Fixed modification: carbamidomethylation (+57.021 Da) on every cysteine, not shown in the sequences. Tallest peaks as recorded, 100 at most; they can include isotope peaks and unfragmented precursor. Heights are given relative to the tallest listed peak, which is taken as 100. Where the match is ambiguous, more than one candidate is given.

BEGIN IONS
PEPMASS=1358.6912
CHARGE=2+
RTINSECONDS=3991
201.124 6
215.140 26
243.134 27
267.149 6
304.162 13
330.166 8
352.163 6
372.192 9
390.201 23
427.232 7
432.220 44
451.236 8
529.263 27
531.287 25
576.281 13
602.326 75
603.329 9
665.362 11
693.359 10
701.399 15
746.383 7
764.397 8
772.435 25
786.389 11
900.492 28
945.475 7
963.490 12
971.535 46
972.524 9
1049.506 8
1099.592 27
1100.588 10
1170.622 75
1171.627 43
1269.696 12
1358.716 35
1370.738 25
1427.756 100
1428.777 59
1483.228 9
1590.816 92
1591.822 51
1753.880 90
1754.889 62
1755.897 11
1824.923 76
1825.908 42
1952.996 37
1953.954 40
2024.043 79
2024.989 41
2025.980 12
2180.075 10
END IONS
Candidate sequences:
  EIFFGVAQAYYGTVAQAQAVAVQER (0.99)
Modifications: none | Elemental formula: C124H186N32O37 | Precursor mass error: +0.8 ppm | Explained intensity: 80% | Bonds covered: 21 of 24 | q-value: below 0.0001 | Species: Myxococcus xanthus | Precursor neutral mass: 2715.368 Da | Order not fixed by the main ion series: E1-I2, G5-V6, E24-R25
Labelled peaks: 201.124: internal TV, 215.140: a2, 243.134: b2, 304.162: y2, 352.163: internal FFG, 372.192: b3-H2O, 390.201: b3, 432.220: y3, 451.236: internal FFGV, 531.287: y4, 576.281: b5-H2O, 602.326: y5, 603.329: y5 isotope, 665.362: a6, 693.359: b6, 701.399: y6, 746.383: b7-H2O, 764.397: b7, 772.435: y7, 900.492: y8, 945.475: b9-H2O, 963.490: b9, 971.535: y9, 1099.592: y10, 1100.588: y10 isotope, 1170.622: y11, 1171.627: y11 isotope, 1269.696: y12, 1370.738: y13, 1427.756: y14, 1590.816: y15, 1591.822: y15 isotope, 1753.880: y16, 1754.889: y16 isotope, 1755.897: y16 2nd isotope, 1824.923: y17, 1952.996: y18, 2024.043: y19, 2180.075: y21

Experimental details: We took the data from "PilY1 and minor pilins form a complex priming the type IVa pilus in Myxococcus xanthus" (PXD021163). Source species: Myxococcus xanthus DK 1622. Experimental condition: strain: DK1622 derivative. The peptides result from digestion with trypsin. The instrument was Q Exactive.